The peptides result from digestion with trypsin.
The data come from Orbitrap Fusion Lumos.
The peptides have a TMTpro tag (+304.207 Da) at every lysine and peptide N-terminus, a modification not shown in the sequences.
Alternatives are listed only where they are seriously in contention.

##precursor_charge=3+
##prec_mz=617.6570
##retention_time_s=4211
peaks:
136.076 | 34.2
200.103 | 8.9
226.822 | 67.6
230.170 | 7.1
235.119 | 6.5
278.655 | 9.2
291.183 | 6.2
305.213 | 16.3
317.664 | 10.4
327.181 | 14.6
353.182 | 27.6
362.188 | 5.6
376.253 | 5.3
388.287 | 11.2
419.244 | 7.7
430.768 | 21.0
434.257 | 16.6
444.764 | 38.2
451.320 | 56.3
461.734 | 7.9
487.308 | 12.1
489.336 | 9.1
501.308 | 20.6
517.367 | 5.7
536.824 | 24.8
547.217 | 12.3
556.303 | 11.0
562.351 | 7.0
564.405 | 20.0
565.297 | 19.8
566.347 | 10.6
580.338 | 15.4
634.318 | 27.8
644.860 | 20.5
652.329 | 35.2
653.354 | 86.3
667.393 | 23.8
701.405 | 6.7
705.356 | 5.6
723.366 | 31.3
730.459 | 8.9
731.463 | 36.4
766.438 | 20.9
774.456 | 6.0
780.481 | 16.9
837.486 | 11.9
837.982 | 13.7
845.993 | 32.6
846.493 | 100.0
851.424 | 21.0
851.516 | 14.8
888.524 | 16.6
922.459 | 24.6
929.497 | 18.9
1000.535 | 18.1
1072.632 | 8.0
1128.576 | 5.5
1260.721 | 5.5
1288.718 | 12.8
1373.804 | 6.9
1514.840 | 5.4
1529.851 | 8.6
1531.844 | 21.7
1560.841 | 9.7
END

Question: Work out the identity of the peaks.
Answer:
| m/z | ion |
|---|---|
| 136.076 | Y immonium |
| 278.655 | y4^2 |
| 305.213 | tag ion |
| 327.181 | y5^2 |
| 419.244 | y3 |
| 434.257 | b1 |
| 556.303 | y4 |
| 565.297 | b2 |
| 634.318 | b3-18 |
| 652.329 | b3 |
| 653.354 | y5 |
| 705.356 | b4-18 |
| 723.366 | b4 |
| 766.438 | y6 |
| 851.424 | b5 |
| 922.459 | b6 |
| 929.497 | y7 |
| 1000.535 | y8 |

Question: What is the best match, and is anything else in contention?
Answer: EMSAQAYLPHMLR
Certainty: 0.99

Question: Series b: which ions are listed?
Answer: b1, b2, b3, b4, b5 and b6.

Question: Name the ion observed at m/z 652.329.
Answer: At m/z 652.329: b3, corresponding to the first 3 residues (EMS), charge 1+.

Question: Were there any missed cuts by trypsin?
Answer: No.

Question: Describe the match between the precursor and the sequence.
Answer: The deviation from the calculated m/z of 617.6574 is -0.6 ppm.